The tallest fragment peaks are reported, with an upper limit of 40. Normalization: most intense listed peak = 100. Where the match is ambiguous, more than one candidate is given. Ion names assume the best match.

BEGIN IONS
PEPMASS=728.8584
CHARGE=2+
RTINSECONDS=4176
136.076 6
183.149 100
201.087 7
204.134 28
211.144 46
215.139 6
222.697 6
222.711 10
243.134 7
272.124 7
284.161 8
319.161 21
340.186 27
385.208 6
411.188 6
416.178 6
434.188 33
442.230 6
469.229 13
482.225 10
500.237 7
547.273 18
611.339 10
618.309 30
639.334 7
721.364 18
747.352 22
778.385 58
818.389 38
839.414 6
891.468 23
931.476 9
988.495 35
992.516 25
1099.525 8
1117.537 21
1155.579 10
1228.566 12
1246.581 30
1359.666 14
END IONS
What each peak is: 204.13: y2 +GK | 319.16: y3 +D | 434.19: y4 +D | 547.27: y5 +I | 618.31: y6 +A | 747.35: y7 +E | 818.39: y8 +A | 931.48: y9 +L | 988.50: y10 +G | 1117.54: y11 +E | 1246.58: y12 +E | 1359.67: y13 +L | 211.14: b2 +PL | 340.19: b3 +E | 469.23: b4 +E | 639.33: b6 +GL | 839.41: b8 +AE | 416.18: y4-H2O | 1099.53: y11-H2O | 1228.57: y12-H2O | 183.15: a2 | 611.34: a6 | 201.09: int. AE | 215.14: int. LE-CO | 243.13: int. LE | 272.12: int. AEA | 385.21: int. LAEA
Peptide call: PLEEGLAEAIDDGK
Confidence in the match: almost certain
Chemical formula: C62H101N15O25; Precursor mass error: -4.8 ppm; Bond coverage: 12 of 13; From protein: Elongation factor 2 (KK1_029179, A0A151S2W2); Species: Cajanus cajan; Observed mass: 1455.702 Da

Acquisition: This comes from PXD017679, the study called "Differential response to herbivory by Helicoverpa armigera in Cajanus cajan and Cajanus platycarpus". Sample: Cajanus cajan. The proteins were cleaved with trypsin. The data come from Q Exactive HF.